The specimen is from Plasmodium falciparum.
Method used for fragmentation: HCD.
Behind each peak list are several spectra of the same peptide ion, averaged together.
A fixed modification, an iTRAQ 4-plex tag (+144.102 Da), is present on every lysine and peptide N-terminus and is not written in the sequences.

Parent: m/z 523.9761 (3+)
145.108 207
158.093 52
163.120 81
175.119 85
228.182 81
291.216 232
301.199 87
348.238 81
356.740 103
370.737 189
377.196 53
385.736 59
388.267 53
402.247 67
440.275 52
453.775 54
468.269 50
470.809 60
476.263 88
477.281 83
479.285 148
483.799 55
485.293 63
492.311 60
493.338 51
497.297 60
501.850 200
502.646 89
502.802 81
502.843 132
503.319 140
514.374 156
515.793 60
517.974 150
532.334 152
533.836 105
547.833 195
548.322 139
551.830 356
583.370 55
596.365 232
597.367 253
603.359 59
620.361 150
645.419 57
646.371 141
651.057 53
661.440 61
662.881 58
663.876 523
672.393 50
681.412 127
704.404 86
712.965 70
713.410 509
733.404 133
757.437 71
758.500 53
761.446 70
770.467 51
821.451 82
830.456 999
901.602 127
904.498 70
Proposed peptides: {"VSHKPSGLVMAR": "firm, 99%"}
Elemental formula: C63[13C]6H120N20[15N]2O17S
Calculated monoisotopic mass: 1568.9065 Da
Cleavages seen: 10 of 11
Ions assigned: y1 = 175.119; y3 = 377.196; y4 = 476.263; y6 = 646.371; y7 = 733.404; y8 = 830.456; y9(2+) = 551.830; y10(2+) = 620.361; y11(2+) = 663.876; b3 = 468.269; b4(2+) = 370.737; b8(2+) = 547.833; b9(2+) = 597.367; b10(2+) = 662.881; y1-NH3 = 158.093; b6-H2O(2+) = 453.775; a3 = 440.275; prec-H2O(3+) = 517.974; internal-SHK-H2O = 479.285; internal-SHK = 497.297; whole tag = 145.108